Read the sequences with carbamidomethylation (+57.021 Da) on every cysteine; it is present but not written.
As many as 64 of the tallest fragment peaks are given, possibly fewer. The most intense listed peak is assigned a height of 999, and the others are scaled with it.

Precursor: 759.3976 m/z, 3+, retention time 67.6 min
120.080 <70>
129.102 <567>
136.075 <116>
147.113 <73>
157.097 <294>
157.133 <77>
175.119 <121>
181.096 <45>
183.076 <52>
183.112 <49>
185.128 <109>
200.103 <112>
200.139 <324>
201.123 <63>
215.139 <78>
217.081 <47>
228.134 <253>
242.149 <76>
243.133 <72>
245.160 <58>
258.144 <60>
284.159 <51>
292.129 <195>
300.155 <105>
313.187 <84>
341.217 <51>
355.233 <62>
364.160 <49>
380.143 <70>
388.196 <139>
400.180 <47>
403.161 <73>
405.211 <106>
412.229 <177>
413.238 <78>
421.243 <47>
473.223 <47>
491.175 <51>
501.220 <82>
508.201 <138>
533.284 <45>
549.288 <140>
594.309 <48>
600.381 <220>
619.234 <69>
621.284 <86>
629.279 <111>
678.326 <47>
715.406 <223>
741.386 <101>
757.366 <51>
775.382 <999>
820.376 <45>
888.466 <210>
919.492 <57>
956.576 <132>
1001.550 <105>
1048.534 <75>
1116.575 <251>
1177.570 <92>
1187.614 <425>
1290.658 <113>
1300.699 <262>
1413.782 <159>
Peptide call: (carb)-LAQSEYQLLADIIPEHHQK (0.99)
PTMs: carbamylation on the N-terminus
Molecular formula: C101H158N28O32
Mass error: +4.9 ppm
Bonds covered: 13 of 18
Protein match: Exocyst complex component 7 (EXOC7, Q9UPT5)
Neutral mass: 2275.171 Da
What each peak is: 147.11 y1, 412.23 y3, 549.29 y4, 678.33 y5, 775.38 y6, 388.20 y6^2+, 888.47 y7, 1001.55 y8, 1116.58 y9, 1187.61 y10, 594.31 y10^2+, 1300.70 y11, 1413.78 y12, 157.10 b1, 228.13 b2, 258.14 y2-NH3, 757.37 y6-H2O, 129.10 a1, 200.14 a2, 157.13 LA-CO internal, 185.13 LA internal, 200.10 AQ internal, 217.08 SE internal, 242.15 QL internal, 292.13 YQ internal, 300.16 LAD internal, 355.23 QLL internal, 364.16 PEH internal, 380.14 SEY internal, 405.21 YQL internal, 413.24 LLAD internal, 501.22 PEHH internal, 508.20 QSEY internal, 629.28 PEHHQ internal, 136.08 immonium Y

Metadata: Species of origin: Homo sapiens. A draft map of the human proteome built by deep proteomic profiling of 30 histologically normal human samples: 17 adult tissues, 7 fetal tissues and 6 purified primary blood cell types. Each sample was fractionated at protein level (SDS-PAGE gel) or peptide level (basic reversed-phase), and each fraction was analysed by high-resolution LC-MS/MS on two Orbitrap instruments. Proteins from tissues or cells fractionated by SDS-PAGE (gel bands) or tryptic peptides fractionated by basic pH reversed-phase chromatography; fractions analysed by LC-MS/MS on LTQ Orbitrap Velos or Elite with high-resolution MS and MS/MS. Experimental condition: clinical group: histologically normal; time: fetal; material: testis; extract: basic reversed-phase peptide fractionation; method: basic reversed-phase fractionation, LTQ Orbitrap Elite; fraction: 11. Protease: trypsin. How were the ions fragmented? By HCD.